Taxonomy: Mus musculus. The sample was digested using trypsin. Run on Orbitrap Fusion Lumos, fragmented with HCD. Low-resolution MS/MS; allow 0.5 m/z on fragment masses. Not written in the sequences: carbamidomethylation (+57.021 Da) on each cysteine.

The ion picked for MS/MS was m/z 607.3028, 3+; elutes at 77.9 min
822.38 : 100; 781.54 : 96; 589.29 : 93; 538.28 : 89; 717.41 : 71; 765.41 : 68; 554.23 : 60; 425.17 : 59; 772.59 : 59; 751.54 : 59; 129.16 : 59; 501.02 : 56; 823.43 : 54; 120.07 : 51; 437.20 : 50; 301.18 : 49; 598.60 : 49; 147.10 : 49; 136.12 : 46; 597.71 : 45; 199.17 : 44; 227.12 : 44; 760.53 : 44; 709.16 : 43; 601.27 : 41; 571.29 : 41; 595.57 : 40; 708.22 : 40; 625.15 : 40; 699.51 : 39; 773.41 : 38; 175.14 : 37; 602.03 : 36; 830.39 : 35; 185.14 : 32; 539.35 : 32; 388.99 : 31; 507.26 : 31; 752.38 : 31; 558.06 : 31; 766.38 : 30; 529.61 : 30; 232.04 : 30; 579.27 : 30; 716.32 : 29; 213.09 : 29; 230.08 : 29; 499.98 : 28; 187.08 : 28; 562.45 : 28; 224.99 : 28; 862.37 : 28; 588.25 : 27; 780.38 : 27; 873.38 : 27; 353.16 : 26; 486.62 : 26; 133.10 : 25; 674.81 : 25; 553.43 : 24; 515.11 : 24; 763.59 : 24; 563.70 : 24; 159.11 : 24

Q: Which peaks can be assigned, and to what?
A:
175.14: y1
425.17: y3
213.09: y3 2+
538.28: y4
765.41: y7
822.38: y8
598.60: y12 2+
760.53: y16 2+
301.18: b4
554.23: b7
499.98: b12 2+
437.20: b6-H2O
674.81: y14-NH3 2+ or y14-H2O 2+
601.27: parent-H2O 3+
136.12: immonium Y
539.35: y4 13C
766.38: y7 13C

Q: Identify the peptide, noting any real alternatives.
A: AGGDPGVAASNTGGGLLYSR
Probability: 0.99
Competing matches: none

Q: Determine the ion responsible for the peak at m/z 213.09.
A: Ion y3 2+ is the peak at m/z 213.09: the last 3 residues (YSR), charge 2+.

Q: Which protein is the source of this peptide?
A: Krueppel-like factor 4 (Klf4, Q60793), residues 153 to 172.

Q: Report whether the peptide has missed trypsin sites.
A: No.

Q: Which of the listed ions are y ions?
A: y1, y3, y4, y7, y8, y12 and y16.